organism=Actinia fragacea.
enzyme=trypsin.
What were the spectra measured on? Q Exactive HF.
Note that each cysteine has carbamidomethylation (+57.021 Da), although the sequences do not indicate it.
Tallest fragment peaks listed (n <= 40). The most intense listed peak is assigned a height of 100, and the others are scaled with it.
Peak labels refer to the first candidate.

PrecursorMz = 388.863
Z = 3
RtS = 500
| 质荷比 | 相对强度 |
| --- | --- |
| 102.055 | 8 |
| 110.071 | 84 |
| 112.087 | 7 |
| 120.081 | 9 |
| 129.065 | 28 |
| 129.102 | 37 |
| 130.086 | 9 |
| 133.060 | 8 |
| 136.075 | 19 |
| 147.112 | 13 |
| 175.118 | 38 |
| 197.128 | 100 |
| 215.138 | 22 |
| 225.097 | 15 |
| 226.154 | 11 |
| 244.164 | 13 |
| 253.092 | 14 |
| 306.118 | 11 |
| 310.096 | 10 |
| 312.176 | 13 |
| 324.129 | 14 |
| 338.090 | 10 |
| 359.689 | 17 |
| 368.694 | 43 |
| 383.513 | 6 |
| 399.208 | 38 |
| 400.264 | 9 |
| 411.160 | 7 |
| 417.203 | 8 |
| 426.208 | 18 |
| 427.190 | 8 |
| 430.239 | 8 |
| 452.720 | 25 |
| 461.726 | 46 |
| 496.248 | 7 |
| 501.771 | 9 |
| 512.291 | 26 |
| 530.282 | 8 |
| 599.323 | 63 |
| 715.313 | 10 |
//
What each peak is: 102.055 = a1, 110.071 = imm. H, 112.087 = imm. R-NH3, 175.118 = y1, 215.138 = a2, 225.097 = int(HS), 253.092 = int(DH), 312.176 = y2, 324.129 = int(ADH), 359.689 = y6-H2O^2, 368.694 = y6^2, 399.208 = y3, 411.160 = int(ADHS), 417.203 = y7-H2O^2, 426.208 = y7^2, 452.720 = y8-H2O^2, 461.726 = y8^2, 512.291 = y4, 599.323 = y5
Potential peptides:
- EIADHSISHR, probability 0.99
Mods: none | Formula: C48H77N17O17 | Monoisotopic mass: 1163.5683 Da | Bond coverage: 8 of 9 | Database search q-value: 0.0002 | Source protein: Uncharacterized protein LOC116302668 (LOC116302668, A0A6P8IM20) | Position in protein: 117-126 | Neutral mass: 1163.567 Da | Termini: one end was not made by the enzyme | Order taken from the database: E1-I2